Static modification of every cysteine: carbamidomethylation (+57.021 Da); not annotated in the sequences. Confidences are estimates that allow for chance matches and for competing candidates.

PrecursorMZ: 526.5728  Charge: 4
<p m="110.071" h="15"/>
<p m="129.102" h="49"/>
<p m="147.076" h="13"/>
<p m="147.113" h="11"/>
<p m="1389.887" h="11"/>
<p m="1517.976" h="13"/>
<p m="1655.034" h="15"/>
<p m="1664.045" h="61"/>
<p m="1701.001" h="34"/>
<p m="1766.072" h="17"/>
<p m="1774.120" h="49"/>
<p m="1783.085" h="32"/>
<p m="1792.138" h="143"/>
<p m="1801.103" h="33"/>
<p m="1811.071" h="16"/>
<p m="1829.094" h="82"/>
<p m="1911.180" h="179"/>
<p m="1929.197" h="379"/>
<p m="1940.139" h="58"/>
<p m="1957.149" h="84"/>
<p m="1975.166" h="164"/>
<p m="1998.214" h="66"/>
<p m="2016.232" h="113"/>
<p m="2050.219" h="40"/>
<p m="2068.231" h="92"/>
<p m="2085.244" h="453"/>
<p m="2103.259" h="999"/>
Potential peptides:
#1 SSHKTFRIKRFLAKKQK 90%
Theoretical neutral mass: 2102.2589 Da; Explained intensity: 74%; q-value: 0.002; From protein: Large ribosomal subunit protein eL39 (RPL39, P62891); Position in protein: 2-18; Residues whose order the peaks leave open: T5-K14
Explained peaks: 110.071 H immonium | 129.102 y1-H2O | 147.076 a2 | 147.113 y1 | 1664.045 y13 | 1701.001 b14 | 1774.120 y14-H2O | 1792.138 y14 | 1801.103 a15 | 1811.071 b15-H2O | 1829.094 b15 | 1911.180 y15-H2O | 1929.197 y15 | 1940.139 b16-NH3 | 1957.149 b16 | 1998.214 y16-H2O | 2016.232 y16 | 2103.259 parent

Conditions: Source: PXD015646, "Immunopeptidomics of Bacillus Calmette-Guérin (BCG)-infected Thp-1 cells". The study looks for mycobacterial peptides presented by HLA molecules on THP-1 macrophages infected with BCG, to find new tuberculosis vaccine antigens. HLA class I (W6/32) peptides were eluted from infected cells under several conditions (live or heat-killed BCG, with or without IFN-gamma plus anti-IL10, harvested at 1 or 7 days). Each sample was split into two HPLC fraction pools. Conditions of this sample: organism: Homo sapiens infected with Mycobacterium bovis BCG; strain: THP-1; material: macrophage-like cells (PMA-differentiated); treatment: infection with BCG-GFP; extract: HLA class I-bound peptides (W6/32 immunoprecipitation); fraction: pooled even HPLC fractions. Take into account that no protease digestion was applied to these peptides. What were the spectra measured on? Orbitrap Fusion Lumos.